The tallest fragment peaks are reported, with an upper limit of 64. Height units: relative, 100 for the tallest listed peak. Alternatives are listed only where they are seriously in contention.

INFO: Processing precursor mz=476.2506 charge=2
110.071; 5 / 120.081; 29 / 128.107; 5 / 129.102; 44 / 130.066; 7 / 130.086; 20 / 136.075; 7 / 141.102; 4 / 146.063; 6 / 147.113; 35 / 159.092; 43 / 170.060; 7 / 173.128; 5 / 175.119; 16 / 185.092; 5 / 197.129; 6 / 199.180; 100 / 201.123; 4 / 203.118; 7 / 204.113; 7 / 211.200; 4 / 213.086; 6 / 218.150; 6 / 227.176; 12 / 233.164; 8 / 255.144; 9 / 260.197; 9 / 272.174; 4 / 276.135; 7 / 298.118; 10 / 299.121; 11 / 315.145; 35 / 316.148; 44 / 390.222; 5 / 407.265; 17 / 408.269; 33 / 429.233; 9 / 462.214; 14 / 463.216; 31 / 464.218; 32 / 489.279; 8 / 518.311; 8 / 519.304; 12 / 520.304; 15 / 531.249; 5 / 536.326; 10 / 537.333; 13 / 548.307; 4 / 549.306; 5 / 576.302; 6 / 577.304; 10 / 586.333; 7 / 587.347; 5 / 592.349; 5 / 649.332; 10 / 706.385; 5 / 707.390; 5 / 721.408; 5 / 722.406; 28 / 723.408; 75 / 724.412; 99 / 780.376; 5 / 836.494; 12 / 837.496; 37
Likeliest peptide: [Delta:H(2)C(2)]-EGFNFLAK
Assignment confidence: 35%
Close rivals: none
Precursor neutral mass: 950.487 Da
Fragment ions:
110.071; 5 = n/a / 120.081; 29 = F immonium / 128.107; 5 = n/a / 129.102; 44 = y1-H2O / 130.066; 7 = n/a / 130.086; 20 = y1-NH3 / 136.075; 7 = n/a / 141.102; 4 = n/a / 146.063; 6 = n/a / 147.113; 35 = y1 / 159.092; 43 = n/a / 170.060; 7 = n/a / 173.128; 5 = n/a / 175.119; 16 = n/a / 185.092; 5 = a2 / 197.129; 6 = n/a / 199.180; 100 = n/a / 201.123; 4 = y2-NH3 / 203.118; 7 = n/a / 204.113; 7 = n/a / 211.200; 4 = n/a / 213.086; 6 = b2 / 218.150; 6 = y2 / 227.176; 12 = n/a / 233.164; 8 = n/a / 255.144; 9 = n/a / 260.197; 9 = n/a / 272.174; 4 = n/a / 276.135; 7 = n/a / 298.118; 10 = n/a / 299.121; 11 = n/a / 315.145; 35 = n/a / 316.148; 44 = n/a / 390.222; 5 = n/a / 407.265; 17 = n/a / 408.269; 33 = n/a / 429.233; 9 = n/a / 462.214; 14 = n/a / 463.216; 31 = n/a / 464.218; 32 = n/a / 489.279; 8 = n/a / 518.311; 8 = n/a / 519.304; 12 = n/a / 520.304; 15 = n/a / 531.249; 5 = n/a / 536.326; 10 = n/a / 537.333; 13 = n/a / 548.307; 4 = n/a / 549.306; 5 = n/a / 576.302; 6 = n/a / 577.304; 10 = n/a / 586.333; 7 = n/a / 587.347; 5 = n/a / 592.349; 5 = y5 / 649.332; 10 = n/a / 706.385; 5 = n/a / 707.390; 5 = n/a / 721.408; 5 = n/a / 722.406; 28 = n/a / 723.408; 75 = n/a / 724.412; 99 = n/a / 780.376; 5 = n/a / 836.494; 12 = n/a / 837.496; 37 = n/a

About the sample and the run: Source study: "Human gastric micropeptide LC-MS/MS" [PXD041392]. The sample material stems from Homo sapiens. Experimental condition: extract: 3-10 kDa ultrafiltration fraction. Proteins were cut into peptides with trypsin. Measured on Orbitrap Fusion Lumos (HCD).